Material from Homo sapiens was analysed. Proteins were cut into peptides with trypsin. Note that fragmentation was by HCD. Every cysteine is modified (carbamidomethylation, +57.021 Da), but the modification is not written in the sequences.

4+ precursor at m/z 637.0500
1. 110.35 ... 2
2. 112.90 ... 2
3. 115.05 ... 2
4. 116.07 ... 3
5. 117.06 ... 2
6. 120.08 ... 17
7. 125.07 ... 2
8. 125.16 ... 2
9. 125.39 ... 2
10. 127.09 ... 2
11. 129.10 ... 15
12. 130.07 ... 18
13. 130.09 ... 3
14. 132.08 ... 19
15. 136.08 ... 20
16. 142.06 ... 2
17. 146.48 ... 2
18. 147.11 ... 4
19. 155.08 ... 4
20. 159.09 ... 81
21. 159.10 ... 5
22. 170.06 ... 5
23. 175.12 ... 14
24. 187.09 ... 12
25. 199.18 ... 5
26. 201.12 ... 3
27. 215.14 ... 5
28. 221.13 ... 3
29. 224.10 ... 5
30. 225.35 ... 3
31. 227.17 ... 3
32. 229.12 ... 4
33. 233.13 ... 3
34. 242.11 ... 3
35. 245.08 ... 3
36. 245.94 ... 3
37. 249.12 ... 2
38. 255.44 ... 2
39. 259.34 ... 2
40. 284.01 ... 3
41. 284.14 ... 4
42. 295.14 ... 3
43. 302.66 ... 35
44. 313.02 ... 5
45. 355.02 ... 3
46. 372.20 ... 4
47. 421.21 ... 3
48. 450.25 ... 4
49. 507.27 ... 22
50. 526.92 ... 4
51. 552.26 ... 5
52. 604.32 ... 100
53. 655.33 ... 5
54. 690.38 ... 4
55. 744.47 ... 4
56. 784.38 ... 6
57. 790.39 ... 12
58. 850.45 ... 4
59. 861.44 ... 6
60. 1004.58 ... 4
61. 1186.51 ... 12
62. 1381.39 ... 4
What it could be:
- GASRPWEGTDEPGSAWAWPGFQR [90%]
Mods: none; Share of listed intensity explained: 60%; Protein match: Torsin-3A (TOR3A, Q9H497); Species: Homo sapiens; Observed mass: 2544.171 Da; Order not fixed by the main ion series: G1-R4, P5-W6, T9-E11, P12-W16, A17-W18, F21-Q22
Fragment ions: imm. F = 120.08 | PG-CO internal = 127.09 | PG internal = 155.08 | imm. W = 159.09 | y1+ = 175.12 | PGS-H2O internal = 224.10 | PGS internal = 242.11 | DE internal = 245.08 | PW internal = 284.14 | y5++ = 302.66 | b4+ = 372.20 | b8++ = 421.21 | y3+ = 450.25 | y4+ = 507.27 | y5+ = 604.32 | b6+ = 655.33 | b7+ = 784.38 | y7+ = 861.44 | b11+ = 1186.51